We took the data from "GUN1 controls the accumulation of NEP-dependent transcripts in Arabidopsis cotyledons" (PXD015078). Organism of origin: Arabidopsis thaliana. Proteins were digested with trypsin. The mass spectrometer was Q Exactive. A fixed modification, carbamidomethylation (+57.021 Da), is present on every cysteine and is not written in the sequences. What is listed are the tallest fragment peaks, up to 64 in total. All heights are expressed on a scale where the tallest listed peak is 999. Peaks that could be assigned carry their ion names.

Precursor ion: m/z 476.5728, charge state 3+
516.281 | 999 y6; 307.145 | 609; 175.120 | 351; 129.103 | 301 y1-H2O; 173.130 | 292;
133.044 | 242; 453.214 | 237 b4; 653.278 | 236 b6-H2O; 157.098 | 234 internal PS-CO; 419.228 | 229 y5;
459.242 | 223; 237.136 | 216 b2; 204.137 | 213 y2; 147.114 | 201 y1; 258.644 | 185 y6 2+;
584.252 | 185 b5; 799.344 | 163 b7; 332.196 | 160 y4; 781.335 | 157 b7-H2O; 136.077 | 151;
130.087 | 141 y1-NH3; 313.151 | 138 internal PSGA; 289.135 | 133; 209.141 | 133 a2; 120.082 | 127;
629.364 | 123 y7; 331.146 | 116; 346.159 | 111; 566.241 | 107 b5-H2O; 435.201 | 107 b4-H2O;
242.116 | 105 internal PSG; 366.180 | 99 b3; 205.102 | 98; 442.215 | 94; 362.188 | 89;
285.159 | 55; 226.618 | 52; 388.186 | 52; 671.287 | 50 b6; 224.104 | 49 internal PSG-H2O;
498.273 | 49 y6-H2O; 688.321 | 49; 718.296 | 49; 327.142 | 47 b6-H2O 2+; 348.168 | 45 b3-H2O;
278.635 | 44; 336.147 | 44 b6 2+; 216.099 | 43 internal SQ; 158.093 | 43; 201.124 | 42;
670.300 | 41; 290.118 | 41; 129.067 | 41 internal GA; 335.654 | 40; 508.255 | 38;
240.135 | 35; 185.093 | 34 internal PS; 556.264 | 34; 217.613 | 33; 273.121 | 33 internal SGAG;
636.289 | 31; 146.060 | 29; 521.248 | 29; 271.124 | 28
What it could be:
#1 HVESMSQLPSGAGK - 99%
PTMs: none | Elemental formula: C59H98N18O21S | Monoisotopic mass: 1426.6875 Da | Precursor error: +6.4 ppm | Share of listed intensity explained: 60% | Cleavages seen: 11 of 13 | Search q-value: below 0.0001